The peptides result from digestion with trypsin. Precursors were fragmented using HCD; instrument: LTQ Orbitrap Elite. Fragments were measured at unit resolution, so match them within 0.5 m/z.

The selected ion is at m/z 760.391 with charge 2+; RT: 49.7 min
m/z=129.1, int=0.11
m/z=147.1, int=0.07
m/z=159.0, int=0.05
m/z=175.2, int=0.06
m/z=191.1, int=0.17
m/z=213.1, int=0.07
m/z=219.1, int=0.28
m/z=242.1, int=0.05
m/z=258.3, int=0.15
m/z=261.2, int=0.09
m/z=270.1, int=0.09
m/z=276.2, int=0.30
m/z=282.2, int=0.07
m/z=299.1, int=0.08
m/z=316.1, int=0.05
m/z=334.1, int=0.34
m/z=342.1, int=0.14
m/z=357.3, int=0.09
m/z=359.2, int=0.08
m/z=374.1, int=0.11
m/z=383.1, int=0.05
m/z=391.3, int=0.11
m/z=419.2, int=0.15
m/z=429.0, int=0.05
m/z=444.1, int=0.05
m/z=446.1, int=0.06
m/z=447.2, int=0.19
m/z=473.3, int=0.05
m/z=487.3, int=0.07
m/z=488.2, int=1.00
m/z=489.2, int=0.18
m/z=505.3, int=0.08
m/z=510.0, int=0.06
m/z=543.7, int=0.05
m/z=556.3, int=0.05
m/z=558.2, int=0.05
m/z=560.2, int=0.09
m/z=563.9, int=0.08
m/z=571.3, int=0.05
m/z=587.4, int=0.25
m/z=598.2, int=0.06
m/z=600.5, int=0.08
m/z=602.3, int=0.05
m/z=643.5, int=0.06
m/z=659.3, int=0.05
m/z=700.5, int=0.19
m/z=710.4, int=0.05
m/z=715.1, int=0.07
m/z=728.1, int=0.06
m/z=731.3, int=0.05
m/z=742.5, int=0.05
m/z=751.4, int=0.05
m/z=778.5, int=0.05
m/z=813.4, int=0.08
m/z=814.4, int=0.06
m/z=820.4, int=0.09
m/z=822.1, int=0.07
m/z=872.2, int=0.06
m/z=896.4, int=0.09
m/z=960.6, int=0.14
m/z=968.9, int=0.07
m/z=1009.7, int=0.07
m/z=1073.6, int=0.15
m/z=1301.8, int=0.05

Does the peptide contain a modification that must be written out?
Reportable modification: yes; oxidation on M1 and oxidation on M6.

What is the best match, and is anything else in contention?
  M(ox)ADIIM(ox)ILVPDEK (prob. 99%)

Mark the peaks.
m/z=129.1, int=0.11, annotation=y_1-H2O+
m/z=147.1, int=0.07, annotation=y_1+
m/z=159.0, int=0.05, annotation=?
m/z=175.2, int=0.06, annotation=?
m/z=191.1, int=0.17, annotation=a_2+
m/z=213.1, int=0.07, annotation=?
m/z=219.1, int=0.28, annotation=b_2+
m/z=242.1, int=0.05, annotation=?
m/z=258.3, int=0.15, annotation=y_2-H2O+
m/z=261.2, int=0.09, annotation=?
m/z=270.1, int=0.09, annotation=?
m/z=276.2, int=0.30, annotation=y_2+
m/z=282.2, int=0.07, annotation=?
m/z=299.1, int=0.08, annotation=?
m/z=316.1, int=0.05, annotation=b_3-H2O+
m/z=334.1, int=0.34, annotation=b_3+
m/z=342.1, int=0.14, annotation=?
m/z=357.3, int=0.09, annotation=?
m/z=359.2, int=0.08, annotation=?
m/z=374.1, int=0.11, annotation=y_3-NH3+
m/z=383.1, int=0.05, annotation=?
m/z=391.3, int=0.11, annotation=y_3+
m/z=419.2, int=0.15, annotation=a_4+
m/z=429.0, int=0.05, annotation=?
m/z=444.1, int=0.05, annotation=?
m/z=446.1, int=0.06, annotation=?
m/z=447.2, int=0.19, annotation=b_4+
m/z=473.3, int=0.05, annotation=?
m/z=487.3, int=0.07, annotation=?
m/z=488.2, int=1.00, annotation=y_4+
m/z=489.2, int=0.18, annotation=y_4+ 13C
m/z=505.3, int=0.08, annotation=?
m/z=510.0, int=0.06, annotation=?
m/z=543.7, int=0.05, annotation=?
m/z=556.3, int=0.05, annotation=?
m/z=558.2, int=0.05, annotation=?
m/z=560.2, int=0.09, annotation=b_5+
m/z=563.9, int=0.08, annotation=?
m/z=571.3, int=0.05, annotation=?
m/z=587.4, int=0.25, annotation=y_5+
m/z=598.2, int=0.06, annotation=?
m/z=600.5, int=0.08, annotation=?
m/z=602.3, int=0.05, annotation=?
m/z=643.5, int=0.06, annotation=?
m/z=659.3, int=0.05, annotation=?
m/z=700.5, int=0.19, annotation=y_6+
m/z=710.4, int=0.05, annotation=?
m/z=715.1, int=0.07, annotation=?
m/z=728.1, int=0.06, annotation=?
m/z=731.3, int=0.05, annotation=?
m/z=742.5, int=0.05, annotation=?
m/z=751.4, int=0.05, annotation=?
m/z=778.5, int=0.05, annotation=?
m/z=813.4, int=0.08, annotation=y_7+
m/z=814.4, int=0.06, annotation=?
m/z=820.4, int=0.09, annotation=b_7+
m/z=822.1, int=0.07, annotation=?
m/z=872.2, int=0.06, annotation=?
m/z=896.4, int=0.09, annotation=?
m/z=960.6, int=0.14, annotation=y_8+
m/z=968.9, int=0.07, annotation=?
m/z=1009.7, int=0.07, annotation=?
m/z=1073.6, int=0.15, annotation=y_9+
m/z=1301.8, int=0.05, annotation=y_11+

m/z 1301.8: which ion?
The ion at m/z 1301.8 is y_11+, corresponding to the last 11 residues (DIIMILVPDEK), charge 1+.

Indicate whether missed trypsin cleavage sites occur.
No.